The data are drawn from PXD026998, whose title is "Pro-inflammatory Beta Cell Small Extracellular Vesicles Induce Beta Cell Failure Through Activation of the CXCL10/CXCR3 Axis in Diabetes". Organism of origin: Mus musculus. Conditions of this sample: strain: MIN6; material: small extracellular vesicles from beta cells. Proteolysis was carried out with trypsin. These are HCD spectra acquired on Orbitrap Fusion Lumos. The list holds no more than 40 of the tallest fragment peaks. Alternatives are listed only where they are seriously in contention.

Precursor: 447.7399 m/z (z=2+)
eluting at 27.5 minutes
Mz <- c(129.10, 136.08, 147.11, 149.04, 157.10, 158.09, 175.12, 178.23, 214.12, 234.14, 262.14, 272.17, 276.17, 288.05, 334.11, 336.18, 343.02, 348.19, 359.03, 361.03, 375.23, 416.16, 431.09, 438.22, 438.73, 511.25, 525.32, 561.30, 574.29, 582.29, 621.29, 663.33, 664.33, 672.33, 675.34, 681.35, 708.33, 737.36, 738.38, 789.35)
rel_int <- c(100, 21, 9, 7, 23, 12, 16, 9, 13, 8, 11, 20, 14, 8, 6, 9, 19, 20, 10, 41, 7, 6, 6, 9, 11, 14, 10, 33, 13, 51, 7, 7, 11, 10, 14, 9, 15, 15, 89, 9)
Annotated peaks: 147.11 is y(1), 234.14 is y(2), 348.19 is y(3), 511.25 is y(4), 582.29 is y(5), 681.35 is y(6), 738.38 is y(7), 157.10 is b(2), 214.12 is b(3), 664.33 is y(6)-NH3, 129.10 is a(2), 438.73 is precursor-H2O++, 136.08 is immonium Y
Suggested sequence: GVGVAYNSK 99%
Modifications: none
Chemical formula: C39H63N11O13
Mass error: +5.1 ppm
Intensity explained: 53%
Bond coverage: 7 of 8
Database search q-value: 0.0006
Observed mass: 893.465 Da
Residues the ladder does not order: G1-V2